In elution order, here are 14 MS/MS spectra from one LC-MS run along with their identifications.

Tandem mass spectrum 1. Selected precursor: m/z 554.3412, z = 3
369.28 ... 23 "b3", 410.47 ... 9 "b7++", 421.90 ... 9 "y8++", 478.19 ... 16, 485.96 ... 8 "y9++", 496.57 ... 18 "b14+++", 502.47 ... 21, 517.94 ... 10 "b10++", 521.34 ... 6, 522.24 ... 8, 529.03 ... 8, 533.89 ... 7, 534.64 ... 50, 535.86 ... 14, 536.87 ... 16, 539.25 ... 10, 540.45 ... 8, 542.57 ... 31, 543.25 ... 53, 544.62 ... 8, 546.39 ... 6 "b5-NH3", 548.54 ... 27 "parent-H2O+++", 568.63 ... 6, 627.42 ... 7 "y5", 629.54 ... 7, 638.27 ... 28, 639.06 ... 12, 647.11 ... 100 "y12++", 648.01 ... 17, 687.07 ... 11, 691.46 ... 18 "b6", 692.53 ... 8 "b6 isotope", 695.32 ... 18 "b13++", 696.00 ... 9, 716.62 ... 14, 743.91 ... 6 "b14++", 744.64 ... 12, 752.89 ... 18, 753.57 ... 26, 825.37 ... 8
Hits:
1. IVRPPKKGSAAQRPR | probable, 90%
Calculated monoisotopic mass: 1660.0009 Da | Bond coverage: 6 of 14 | Measured neutral mass: 1660.002 Da

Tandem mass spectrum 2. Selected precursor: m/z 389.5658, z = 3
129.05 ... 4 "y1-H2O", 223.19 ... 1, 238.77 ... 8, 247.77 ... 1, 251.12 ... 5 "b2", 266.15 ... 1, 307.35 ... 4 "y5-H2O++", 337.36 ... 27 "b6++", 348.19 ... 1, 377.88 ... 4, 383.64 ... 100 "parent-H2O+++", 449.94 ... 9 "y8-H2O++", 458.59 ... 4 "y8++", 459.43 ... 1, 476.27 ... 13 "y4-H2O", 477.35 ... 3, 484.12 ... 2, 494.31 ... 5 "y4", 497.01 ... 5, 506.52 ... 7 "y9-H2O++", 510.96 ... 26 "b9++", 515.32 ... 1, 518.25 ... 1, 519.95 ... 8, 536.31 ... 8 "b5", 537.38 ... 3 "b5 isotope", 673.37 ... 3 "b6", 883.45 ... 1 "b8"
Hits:
1. HLSVVHPIHK | secure, 99%
Calculated monoisotopic mass: 1165.6720 Da | Bond coverage: 5 of 9 | Measured neutral mass: 1165.676 Da

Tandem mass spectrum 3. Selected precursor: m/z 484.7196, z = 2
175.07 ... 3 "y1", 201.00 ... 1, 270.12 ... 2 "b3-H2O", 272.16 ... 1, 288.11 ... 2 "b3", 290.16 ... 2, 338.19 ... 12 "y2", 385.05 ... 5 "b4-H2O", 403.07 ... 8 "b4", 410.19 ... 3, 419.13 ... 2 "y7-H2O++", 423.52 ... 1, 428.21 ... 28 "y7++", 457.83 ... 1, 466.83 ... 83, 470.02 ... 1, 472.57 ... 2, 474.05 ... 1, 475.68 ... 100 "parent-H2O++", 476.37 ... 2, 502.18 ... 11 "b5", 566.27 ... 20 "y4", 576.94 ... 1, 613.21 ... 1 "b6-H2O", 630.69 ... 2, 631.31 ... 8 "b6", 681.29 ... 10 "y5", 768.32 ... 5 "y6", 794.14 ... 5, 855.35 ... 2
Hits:
1. (+42.01)-ASSDVEYR | secure, 99%
Calculated monoisotopic mass: 967.4247 Da | Bond coverage: 7 of 7 | Measured neutral mass: 967.425 Da

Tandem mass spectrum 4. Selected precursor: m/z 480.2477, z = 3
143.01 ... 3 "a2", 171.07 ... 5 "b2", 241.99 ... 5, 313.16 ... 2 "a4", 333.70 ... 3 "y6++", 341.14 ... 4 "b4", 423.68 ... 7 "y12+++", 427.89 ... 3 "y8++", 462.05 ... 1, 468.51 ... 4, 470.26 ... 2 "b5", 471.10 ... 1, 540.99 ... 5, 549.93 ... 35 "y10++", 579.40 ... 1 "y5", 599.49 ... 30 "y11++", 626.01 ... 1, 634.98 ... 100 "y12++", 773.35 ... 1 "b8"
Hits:
1. GIAVEDSTSPHGLR | secure, 99%
Calculated monoisotopic mass: 1437.7212 Da | Bond coverage: 7 of 13 | Measured neutral mass: 1437.721 Da

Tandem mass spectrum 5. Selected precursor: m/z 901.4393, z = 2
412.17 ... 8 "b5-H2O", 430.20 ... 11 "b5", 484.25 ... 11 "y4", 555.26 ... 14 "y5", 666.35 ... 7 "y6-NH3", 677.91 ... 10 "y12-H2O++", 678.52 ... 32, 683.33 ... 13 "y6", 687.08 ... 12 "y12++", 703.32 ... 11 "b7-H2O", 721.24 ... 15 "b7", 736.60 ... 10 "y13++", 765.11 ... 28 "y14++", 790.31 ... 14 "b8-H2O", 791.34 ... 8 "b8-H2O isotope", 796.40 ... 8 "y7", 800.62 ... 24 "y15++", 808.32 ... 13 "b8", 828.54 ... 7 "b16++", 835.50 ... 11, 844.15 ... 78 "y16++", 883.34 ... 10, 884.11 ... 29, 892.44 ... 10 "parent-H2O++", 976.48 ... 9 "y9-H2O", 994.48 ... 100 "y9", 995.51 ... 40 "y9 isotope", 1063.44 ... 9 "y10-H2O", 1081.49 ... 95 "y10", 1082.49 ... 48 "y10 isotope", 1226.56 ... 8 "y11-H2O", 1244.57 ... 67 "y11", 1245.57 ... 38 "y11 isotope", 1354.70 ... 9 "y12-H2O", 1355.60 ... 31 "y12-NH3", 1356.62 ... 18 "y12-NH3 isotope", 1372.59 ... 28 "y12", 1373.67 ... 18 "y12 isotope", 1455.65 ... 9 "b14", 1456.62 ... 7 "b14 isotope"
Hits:
1. DSAGVQYSPTLQAHAEK | secure, 99%
Calculated monoisotopic mass: 1800.8642 Da | Bond coverage: 14 of 16 | Measured neutral mass: 1800.864 Da

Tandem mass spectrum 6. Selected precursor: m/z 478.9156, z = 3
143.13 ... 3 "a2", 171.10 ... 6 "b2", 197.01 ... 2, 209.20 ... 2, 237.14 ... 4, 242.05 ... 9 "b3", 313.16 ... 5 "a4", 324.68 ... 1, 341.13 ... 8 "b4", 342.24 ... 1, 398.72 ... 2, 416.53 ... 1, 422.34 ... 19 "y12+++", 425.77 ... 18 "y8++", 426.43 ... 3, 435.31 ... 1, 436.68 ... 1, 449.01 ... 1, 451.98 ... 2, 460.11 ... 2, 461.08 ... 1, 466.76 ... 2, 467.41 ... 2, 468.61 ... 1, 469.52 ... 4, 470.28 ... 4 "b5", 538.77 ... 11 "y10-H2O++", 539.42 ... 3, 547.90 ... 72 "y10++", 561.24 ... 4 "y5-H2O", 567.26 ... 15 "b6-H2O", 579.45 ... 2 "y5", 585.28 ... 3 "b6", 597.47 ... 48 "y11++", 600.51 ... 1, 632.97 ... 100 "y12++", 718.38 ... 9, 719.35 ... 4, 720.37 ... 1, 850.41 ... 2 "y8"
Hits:
1. GLAVEDPSSPHGLR | probable, 90%
Calculated monoisotopic mass: 1433.7263 Da | Bond coverage: 6 of 13 | Measured neutral mass: 1433.725 Da

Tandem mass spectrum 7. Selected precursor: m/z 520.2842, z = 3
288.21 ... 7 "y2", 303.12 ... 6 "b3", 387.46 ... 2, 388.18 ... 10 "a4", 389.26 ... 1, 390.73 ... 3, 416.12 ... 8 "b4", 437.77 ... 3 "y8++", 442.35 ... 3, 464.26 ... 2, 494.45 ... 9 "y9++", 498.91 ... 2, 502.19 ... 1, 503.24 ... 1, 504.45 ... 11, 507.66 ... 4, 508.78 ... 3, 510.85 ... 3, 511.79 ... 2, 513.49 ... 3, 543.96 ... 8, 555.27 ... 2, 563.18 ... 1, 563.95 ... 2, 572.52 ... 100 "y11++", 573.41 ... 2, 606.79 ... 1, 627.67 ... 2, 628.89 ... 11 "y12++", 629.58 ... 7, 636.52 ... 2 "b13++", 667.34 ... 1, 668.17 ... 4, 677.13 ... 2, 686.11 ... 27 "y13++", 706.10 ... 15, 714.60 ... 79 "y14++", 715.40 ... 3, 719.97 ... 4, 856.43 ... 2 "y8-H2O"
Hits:
1. MGNIGVLTGNKGEIR | secure, 99%
Calculated monoisotopic mass: 1557.8297 Da | Bond coverage: 7 of 14 | Measured neutral mass: 1557.831 Da

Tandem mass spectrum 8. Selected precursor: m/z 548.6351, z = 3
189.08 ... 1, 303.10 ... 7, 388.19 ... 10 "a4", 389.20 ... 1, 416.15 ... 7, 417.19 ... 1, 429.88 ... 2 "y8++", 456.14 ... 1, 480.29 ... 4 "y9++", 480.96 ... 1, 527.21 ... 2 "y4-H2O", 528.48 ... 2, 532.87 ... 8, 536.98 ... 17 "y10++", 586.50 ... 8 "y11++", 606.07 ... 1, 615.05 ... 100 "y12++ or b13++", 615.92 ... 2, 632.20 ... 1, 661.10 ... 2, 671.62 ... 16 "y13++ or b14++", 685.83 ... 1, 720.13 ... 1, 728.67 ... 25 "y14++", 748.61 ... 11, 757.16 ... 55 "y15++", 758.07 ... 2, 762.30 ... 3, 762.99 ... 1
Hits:
1. MGNIGVLTGAQGEIRK | secure, 99%
Calculated monoisotopic mass: 1642.8825 Da | Bond coverage: 6 of 15 | Measured neutral mass: 1642.883 Da

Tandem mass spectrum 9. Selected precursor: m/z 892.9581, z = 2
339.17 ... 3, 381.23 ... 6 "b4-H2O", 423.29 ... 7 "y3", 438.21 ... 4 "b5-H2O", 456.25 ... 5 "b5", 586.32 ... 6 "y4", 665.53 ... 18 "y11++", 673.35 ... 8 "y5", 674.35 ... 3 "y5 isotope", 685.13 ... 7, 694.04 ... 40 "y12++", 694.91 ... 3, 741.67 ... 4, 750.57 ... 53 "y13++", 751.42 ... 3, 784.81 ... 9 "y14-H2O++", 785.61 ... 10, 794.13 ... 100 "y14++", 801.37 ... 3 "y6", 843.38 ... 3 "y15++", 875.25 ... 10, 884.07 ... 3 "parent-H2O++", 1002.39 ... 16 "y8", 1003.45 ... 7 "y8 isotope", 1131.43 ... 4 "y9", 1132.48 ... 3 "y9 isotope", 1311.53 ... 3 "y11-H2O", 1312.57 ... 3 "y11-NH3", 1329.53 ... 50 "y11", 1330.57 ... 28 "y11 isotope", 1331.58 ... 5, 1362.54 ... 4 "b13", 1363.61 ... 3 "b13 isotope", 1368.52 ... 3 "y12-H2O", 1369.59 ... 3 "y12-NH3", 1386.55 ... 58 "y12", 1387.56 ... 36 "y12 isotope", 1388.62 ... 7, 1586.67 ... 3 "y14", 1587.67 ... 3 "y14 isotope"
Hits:
1. VVSIGPTENSQSYYLK | secure, 99%
Calculated monoisotopic mass: 1783.8992 Da | Bond coverage: 11 of 15 | Measured neutral mass: 1783.902 Da

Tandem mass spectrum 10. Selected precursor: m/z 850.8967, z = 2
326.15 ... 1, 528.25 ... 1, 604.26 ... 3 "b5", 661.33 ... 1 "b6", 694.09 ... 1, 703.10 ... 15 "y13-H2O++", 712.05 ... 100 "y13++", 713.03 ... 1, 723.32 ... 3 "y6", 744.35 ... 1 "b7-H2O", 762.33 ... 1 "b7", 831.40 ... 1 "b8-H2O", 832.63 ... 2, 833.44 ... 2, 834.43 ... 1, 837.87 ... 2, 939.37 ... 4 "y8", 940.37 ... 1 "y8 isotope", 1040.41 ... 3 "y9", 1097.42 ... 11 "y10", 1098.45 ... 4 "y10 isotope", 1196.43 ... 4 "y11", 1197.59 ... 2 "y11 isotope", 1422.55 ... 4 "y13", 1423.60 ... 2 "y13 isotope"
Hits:
1. FMPEVGTSEYNDLAK | probable, 90%
Calculated monoisotopic mass: 1699.7763 Da | Bond coverage: 6 of 14 | Measured neutral mass: 1699.779 Da

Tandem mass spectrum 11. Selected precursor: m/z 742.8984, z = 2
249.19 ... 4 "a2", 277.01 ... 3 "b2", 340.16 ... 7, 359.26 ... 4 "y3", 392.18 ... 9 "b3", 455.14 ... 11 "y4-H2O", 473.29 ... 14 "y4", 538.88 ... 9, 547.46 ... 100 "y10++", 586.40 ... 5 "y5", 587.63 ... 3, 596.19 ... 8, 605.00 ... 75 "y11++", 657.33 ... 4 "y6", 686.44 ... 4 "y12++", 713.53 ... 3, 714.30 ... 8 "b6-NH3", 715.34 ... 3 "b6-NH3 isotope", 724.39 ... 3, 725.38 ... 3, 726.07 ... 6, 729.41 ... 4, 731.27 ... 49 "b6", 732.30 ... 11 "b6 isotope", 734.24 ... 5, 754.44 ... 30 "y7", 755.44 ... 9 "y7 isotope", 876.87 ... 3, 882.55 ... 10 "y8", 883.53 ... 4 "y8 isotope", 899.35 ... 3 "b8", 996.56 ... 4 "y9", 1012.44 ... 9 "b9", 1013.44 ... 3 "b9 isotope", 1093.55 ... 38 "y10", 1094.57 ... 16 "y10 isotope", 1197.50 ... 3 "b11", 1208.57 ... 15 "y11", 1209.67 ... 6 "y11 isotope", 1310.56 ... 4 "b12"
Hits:
1. LYDPNQPALNALR | secure, 99%
Calculated monoisotopic mass: 1483.7783 Da | Bond coverage: 12 of 12 | Measured neutral mass: 1483.782 Da

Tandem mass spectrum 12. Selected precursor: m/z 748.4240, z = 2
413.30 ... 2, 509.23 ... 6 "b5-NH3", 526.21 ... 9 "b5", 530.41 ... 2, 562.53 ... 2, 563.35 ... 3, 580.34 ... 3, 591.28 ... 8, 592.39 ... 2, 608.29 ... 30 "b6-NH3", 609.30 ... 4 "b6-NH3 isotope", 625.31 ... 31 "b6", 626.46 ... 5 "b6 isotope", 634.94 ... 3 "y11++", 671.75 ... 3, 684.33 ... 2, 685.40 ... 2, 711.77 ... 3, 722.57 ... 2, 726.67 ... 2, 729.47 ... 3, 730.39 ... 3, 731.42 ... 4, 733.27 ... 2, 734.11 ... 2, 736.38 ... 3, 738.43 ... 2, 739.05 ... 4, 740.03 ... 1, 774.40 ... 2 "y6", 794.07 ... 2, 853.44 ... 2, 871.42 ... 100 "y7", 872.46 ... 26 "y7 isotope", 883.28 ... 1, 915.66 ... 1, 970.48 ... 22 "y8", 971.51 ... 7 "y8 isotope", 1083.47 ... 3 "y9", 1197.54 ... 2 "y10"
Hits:
1. NIANIVPPFNQLR | secure, 99%
Calculated monoisotopic mass: 1494.8307 Da | Bond coverage: 6 of 12 | Measured neutral mass: 1494.833 Da

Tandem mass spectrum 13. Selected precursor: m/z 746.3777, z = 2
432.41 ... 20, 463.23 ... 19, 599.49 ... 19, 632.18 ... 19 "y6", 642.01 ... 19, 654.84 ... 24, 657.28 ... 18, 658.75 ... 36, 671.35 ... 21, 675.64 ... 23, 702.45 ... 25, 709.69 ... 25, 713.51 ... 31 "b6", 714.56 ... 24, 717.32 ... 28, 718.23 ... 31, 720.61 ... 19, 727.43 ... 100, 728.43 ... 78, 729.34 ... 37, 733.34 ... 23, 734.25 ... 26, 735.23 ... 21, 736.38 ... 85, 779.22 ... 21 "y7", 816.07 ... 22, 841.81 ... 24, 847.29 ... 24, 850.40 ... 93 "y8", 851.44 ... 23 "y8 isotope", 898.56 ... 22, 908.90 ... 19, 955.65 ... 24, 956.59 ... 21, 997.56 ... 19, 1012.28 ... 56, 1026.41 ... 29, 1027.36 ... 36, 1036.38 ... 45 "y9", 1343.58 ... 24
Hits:
1. LNDLWAFDVVDGK | probable, 90%
Calculated monoisotopic mass: 1490.7405 Da | Bond coverage: 4 of 12 | Measured neutral mass: 1490.741 Da

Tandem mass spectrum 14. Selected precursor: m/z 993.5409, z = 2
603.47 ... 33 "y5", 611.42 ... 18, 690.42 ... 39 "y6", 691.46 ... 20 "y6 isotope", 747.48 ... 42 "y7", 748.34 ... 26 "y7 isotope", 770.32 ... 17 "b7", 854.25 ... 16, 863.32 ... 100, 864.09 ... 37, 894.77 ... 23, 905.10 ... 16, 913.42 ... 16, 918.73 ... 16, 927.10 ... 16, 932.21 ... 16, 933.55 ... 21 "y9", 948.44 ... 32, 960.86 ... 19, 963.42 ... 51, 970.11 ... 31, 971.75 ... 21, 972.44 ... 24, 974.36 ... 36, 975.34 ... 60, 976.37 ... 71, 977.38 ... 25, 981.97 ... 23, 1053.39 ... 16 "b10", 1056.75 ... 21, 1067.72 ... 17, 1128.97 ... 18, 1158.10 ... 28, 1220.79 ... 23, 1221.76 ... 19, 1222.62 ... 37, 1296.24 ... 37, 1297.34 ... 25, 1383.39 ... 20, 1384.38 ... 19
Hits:
1. (+42.01)-AGIEEVELLGSVGSPFVIK | probable, 90%
Calculated monoisotopic mass: 1985.0721 Da | Bond coverage: 5 of 18 | Measured neutral mass: 1985.067 Da

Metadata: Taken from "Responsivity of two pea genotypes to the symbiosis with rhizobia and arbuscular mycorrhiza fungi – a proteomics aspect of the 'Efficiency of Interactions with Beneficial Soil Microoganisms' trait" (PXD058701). Organism: Lathyrus oleraceus. Conditions of this sample: strain: k-3358 (low responsive); material: root; treatment: Rhizobium leguminosarum bv. viciae RCAM 1026 + arbuscular mycorrhizal fungi; time: 4 weeks growth; medium: non-sterile soil. Cleavage enzyme: trypsin. Spectra from LTQ Orbitrap, fragmentation method CID. MS2 resolution: low (0.5 m/z tolerance).